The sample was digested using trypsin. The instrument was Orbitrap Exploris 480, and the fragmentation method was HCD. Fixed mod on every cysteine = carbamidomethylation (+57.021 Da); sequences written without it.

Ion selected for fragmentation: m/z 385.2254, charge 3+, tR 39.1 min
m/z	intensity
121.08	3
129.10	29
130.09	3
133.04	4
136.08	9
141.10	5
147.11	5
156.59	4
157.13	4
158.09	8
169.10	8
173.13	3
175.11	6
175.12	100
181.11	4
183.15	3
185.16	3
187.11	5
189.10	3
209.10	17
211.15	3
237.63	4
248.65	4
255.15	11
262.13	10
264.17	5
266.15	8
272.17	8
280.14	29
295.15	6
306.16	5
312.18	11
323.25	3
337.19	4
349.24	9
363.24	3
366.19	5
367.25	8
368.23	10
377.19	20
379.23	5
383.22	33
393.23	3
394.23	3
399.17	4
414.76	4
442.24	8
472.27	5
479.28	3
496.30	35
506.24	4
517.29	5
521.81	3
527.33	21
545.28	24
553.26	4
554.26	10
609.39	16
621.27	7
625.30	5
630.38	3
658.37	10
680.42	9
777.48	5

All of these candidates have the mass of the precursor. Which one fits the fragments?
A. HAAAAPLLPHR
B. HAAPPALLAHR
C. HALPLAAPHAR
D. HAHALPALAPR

Option B, HAAPPALLAHR. b and y ions that find a matching peak: 5 for A, 16 for B, 3 for C and 5 for D.

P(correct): 99%
Assigned peaks: y(1) at 175.12, y(2) at 312.18, y(2)++ at 156.59, y(3) at 383.22, y(4) at 496.30, y(4)++ at 248.65, y(5) at 609.39, y(6) at 680.42, y(7) at 777.48, b(2) at 209.10, b(3) at 280.14, b(4) at 377.19, b(4)++ at 189.10, b(5)++ at 237.63, b(6) at 545.28, b(7) at 658.37, y(1)-NH3 at 158.09, y(2)-NH3 at 295.15, y(3)-NH3 at 366.19, y(4)-NH3 at 479.28, b(3)-H2O at 262.13, a(2) at 181.11, a(6) at 517.29, a(7) at 630.38, int(AP-CO) at 141.10, int(AP) at 169.10, int(APP) at 266.15, int(AAPP) at 337.19, int(PPAL) at 379.23